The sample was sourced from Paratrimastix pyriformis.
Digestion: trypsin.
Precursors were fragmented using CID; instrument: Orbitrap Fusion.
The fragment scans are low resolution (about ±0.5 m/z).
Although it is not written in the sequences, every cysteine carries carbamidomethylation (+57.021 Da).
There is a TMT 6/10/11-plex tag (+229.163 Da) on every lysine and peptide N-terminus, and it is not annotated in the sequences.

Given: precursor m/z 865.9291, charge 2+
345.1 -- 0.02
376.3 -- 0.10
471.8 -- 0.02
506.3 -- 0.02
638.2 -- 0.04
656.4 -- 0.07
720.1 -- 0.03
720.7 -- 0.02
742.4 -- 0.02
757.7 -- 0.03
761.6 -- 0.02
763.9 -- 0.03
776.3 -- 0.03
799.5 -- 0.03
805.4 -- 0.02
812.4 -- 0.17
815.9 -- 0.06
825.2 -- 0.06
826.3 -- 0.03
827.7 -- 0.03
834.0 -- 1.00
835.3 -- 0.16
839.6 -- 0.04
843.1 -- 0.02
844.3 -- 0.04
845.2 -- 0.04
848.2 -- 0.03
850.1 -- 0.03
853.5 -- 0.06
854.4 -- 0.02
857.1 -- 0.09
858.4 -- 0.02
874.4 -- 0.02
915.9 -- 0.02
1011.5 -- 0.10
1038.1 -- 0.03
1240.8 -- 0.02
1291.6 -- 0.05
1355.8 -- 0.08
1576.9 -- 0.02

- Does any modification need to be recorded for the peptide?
  Yes. Modification list: oxidation on M3.

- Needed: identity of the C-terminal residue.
  The residue is lysine (K).

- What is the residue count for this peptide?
  10 residues long.

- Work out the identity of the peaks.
  376.3	y1 +K
638.2	y3 +FD
1011.5	y6 +NCV
506.3	y6²⁺
345.1	b1 +D
834.0	b5
1355.8	b9
857.1	prec-H2O²⁺

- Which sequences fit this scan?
  - DIM(+15.99)DNCVFDK (firm)

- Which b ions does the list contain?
  b1, b5 and b9.